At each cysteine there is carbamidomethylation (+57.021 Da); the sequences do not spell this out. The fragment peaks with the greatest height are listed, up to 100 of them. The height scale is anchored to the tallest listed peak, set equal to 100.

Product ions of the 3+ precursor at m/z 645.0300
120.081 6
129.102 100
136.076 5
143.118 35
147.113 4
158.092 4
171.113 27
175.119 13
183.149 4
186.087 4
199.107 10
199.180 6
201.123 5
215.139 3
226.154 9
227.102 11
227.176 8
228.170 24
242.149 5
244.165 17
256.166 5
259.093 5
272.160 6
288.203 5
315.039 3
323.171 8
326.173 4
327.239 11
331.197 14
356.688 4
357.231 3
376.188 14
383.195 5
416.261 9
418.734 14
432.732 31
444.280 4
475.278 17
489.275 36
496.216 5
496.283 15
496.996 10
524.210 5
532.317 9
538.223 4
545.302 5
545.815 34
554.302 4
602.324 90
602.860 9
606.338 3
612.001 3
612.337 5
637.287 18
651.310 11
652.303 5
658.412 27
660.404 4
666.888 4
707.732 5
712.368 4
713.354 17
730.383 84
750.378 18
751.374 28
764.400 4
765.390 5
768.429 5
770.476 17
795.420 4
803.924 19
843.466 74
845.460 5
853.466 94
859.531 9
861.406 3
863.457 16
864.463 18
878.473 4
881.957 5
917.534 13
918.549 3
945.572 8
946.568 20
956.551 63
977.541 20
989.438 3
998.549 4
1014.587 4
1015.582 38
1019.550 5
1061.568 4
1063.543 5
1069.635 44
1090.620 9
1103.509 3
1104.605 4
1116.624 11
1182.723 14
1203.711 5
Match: ARVGDDHLLLLQGEQLR [0.90]
Mods: none | Monoisotopic mass: 1932.0541 Da | Precursor mass error: +7.3 ppm | Intensity explained: 37% | Protein match: Kallikrein-10 (KLK10, O43240) | Species: Homo sapiens | Neutral mass: 1932.068 Da
What each peak is: y1-NH3 (158.092) | y1 (175.119) | y2 (288.203) | y6-H2O^2 (356.688) | y3 (416.261) | y4 (545.302) | y5 (602.324) | y6-H2O (712.368) | y6-NH3 (713.354) | y6 (730.383) | y14-NH3^2 (795.420) | y14^2 (803.924) | y7 (843.466) | y15^2 (853.466) | y8 (956.551) | y9 (1069.635) | y10 (1182.723)

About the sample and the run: Taxonomy: Homo sapiens. Which fragmentation method? HCD.